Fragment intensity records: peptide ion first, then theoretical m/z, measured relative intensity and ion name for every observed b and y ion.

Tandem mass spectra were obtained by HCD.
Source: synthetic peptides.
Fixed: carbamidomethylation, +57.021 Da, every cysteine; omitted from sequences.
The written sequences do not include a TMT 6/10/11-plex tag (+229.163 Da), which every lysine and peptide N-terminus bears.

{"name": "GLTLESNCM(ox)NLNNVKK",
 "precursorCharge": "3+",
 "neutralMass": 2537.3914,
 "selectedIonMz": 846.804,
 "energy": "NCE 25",
 "mz_array": [376.276, 733.534, 743.450, 898.482, 1019.545, 1060.688, 1070.069, 1082.069],
 "intensity_array": [100, 50, 50, 100, 50, 100, 50, 100],
 "assignment": ["y1", "y2", "b5", "y11^2+", "y13^2+", "y5", "y14^2+", "b15^2+"]}

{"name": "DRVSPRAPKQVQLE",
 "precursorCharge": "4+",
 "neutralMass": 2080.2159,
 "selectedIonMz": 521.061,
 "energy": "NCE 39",
 "mz_array": [148.060, 251.153, 261.145, 314.189, 344.203, 345.197, 470.780, 489.305, 531.991, 554.825, 565.014, 579.683, 607.700, 697.919, 741.435, 790.970],
 "intensity_array": [100, 62, 54, 23, 15, 46, 8, 46, 46, 8, 69, 31, 92, 8, 8, 15],
 "assignment": ["y1", "b2^2+", "y2", "b6^3+", "b4^2+", "b1", "b6^2+", "b9^3+", "b10^3+", "b8^2+", "b11^3+", "y13^3+", "b12^3+", "y10^2+", "y11^2+", "y12^2+"]}

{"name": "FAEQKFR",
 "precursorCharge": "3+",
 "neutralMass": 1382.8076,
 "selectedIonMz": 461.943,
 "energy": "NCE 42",
 "mz_array": [175.119, 322.187, 377.239, 404.256, 448.276, 468.777, 504.295, 531.821, 577.318, 705.377, 807.504, 936.546, 1007.584],
 "intensity_array": [100, 21, 77, 26, 77, 7, 26, 31, 66, 28, 4, 4, 11],
 "assignment": ["y1", "y2", "b1", "y4^2+", "b2", "y5^2+", "y6^2+", "b5^2+", "b3", "b4", "y4", "y5", "y6"]}

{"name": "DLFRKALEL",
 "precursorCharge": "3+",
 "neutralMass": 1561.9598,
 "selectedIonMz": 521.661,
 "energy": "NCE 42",
 "mz_array": [132.102, 261.145, 345.197, 381.229, 445.266, 458.281, 479.816, 553.350, 559.858, 595.377, 605.350, 609.892, 716.440, 761.451, 802.524],
 "intensity_array": [24, 8, 100, 19, 2, 76, 8, 48, 12, 4, 25, 56, 4, 12, 8],
 "assignment": ["y1", "y2", "b1", "b4^2+", "y4", "b2", "y6^2+", "y7^2+", "b5^2+", "b6^2+", "b3", "y8^2+", "b8^2+", "b4", "y5"]}

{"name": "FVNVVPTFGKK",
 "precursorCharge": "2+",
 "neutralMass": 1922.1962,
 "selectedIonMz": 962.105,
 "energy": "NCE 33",
 "mz_array": [376.276, 377.239, 476.307, 568.366, 590.350, 617.900, 689.418, 724.456, 733.534, 773.990, 774.471, 788.487, 790.555, 885.540, 937.624, 986.587, 1038.671, 1135.724, 1234.792, 1333.861, 1447.904, 1546.972, 1547.935],
 "intensity_array": [9, 28, 24, 19, 37, 4, 55, 3, 3, 5, 5, 69, 10, 2, 8, 3, 2, 100, 26, 6, 10, 4, 5],
 "assignment": ["y1", "b1", "b2", "y6^2+", "b3", "y7^2+", "b4", "y9^2+", "y2", "y10^2+", "b10^2+", "b5", "y3", "b6", "y4", "b7", "y5", "y6", "y7", "y8", "y9", "y10", "b10"]}

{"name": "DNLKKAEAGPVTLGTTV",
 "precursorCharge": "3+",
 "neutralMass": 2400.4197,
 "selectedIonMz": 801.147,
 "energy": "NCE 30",
 "mz_array": [118.086, 219.134, 320.182, 345.197, 377.203, 459.240, 465.295, 490.287, 591.335, 643.924, 679.442, 743.963, 779.482, 807.993, 856.519, 906.053, 956.577, 1013.119, 1041.630, 1092.154],
 "intensity_array": [7, 100, 9, 14, 4, 2, 4, 7, 5, 7, 9, 26, 23, 30, 7, 49, 49, 28, 44, 23],
 "assignment": ["y1", "y2", "y3", "b1", "y4", "b2", "b4^2+", "y5", "y6", "b5^2+", "b6^2+", "b7^2+", "b8^2+", "b9^2+", "b10^2+", "b11^2+", "b12^2+", "b13^2+", "b14^2+", "b15^2+"]}

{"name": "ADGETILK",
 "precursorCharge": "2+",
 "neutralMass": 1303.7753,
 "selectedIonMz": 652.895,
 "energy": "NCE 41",
 "mz_array": [301.207, 376.276, 416.234, 473.256, 489.360, 602.298, 602.444, 703.346, 703.492, 816.430, 832.534, 889.556, 929.514, 1004.583],
 "intensity_array": [35, 99, 100, 15, 71, 62, 23, 97, 29, 65, 6, 48, 31, 20],
 "assignment": ["b1", "y1", "b2", "b3", "y2", "b4", "y3", "b5", "y4", "b6", "y5", "y6", "b7", "y7"]}

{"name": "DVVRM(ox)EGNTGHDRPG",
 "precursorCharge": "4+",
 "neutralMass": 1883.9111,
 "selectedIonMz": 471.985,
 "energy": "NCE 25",
 "mz_array": [173.092, 291.143, 319.654, 329.193, 345.197, 350.221, 370.178, 423.739, 427.199, 444.220, 448.202, 481.240, 488.260, 514.248, 516.771, 519.582, 520.231, 543.334, 571.616, 573.792, 581.279, 593.749, 624.316, 638.300, 652.827, 739.348],
 "intensity_array": [13, 100, 31, 16, 24, 9, 18, 4, 5, 89, 3, 34, 16, 32, 11, 10, 8, 5, 11, 69, 68, 5, 20, 38, 92, 5],
 "assignment": ["y2", "y5^2+", "y6^2+", "y3", "b1", "b4^2+", "y7^2+", "b5^2+", "y8^2+", "y4", "y12^3+", "b11^3+", "b6^2+", "y14^3+", "b7^2+", "b12^3+", "y10^2+", "b3", "b13^3+", "b8^2+", "y5", "y11^2+", "b9^2+", "y6", "b10^2+", "y7"]}

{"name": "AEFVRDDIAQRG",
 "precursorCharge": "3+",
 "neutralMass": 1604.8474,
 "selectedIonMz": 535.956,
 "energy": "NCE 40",
 "mz_array": [232.140, 301.207, 360.199, 416.748, 430.250, 431.236, 465.741, 474.261, 531.775, 544.320, 577.318, 588.317, 588.810, 623.835, 653.331, 659.347, 676.387, 687.864, 774.374],
 "intensity_array": [8, 15, 10, 8, 60, 45, 5, 18, 100, 65, 55, 22, 35, 20, 5, 22, 18, 10, 22],
 "assignment": ["y2", "b1", "y3", "b5^2+", "b2", "y4", "y8^2+", "b6^2+", "b7^2+", "y5", "b3", "b8^2+", "y10^2+", "b9^2+", "y11^2+", "y6", "b4", "b10^2+", "y7"]}

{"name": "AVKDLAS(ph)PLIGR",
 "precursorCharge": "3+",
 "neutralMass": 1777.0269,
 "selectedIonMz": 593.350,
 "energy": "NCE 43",
 "mz_array": [175.119, 232.140, 301.207, 345.224, 379.270, 400.276, 436.784, 458.309, 493.326, 528.845, 555.361, 872.561],
 "intensity_array": [46, 20, 28, 10, 4, 14, 100, 4, 28, 18, 48, 3],
 "assignment": ["y1", "y2", "b1", "y3", "b3^2+", "b2", "b4^2+", "y4", "b5^2+", "b6^2+", "y5", "b4"]}

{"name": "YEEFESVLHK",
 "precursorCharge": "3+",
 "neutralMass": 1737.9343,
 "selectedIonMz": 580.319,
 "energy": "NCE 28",
 "mz_array": [257.171, 313.713, 363.247, 376.276, 406.763, 513.335, 544.819, 626.419, 651.319, 682.340, 725.487, 798.387, 812.519, 927.430, 1014.462, 1113.530, 1226.614],
 "intensity_array": [61, 42, 9, 51, 24, 100, 5, 37, 16, 15, 3, 14, 4, 20, 23, 26, 18],
 "assignment": ["y2^2+", "y3^2+", "y4^2+", "y1", "y5^2+", "y2", "y7^2+", "y3", "b3", "b9^2+", "y4", "b4", "y5", "b5", "b6", "b7", "b8"]}